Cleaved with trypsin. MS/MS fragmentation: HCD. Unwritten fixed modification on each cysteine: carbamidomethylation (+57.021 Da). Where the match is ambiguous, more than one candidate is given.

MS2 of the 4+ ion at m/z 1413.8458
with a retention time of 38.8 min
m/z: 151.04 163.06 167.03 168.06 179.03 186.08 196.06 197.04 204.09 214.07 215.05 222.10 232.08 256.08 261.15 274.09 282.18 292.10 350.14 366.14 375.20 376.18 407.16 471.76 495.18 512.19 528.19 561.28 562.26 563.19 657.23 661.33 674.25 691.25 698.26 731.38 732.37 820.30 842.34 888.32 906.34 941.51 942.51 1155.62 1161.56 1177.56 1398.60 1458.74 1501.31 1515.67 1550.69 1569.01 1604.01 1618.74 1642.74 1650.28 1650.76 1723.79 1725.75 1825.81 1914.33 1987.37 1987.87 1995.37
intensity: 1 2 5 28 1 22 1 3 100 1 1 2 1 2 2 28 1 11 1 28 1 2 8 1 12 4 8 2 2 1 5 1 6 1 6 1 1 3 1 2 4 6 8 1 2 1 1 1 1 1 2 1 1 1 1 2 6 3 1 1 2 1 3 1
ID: no reliable match
Neutral mass: 5651.354 Da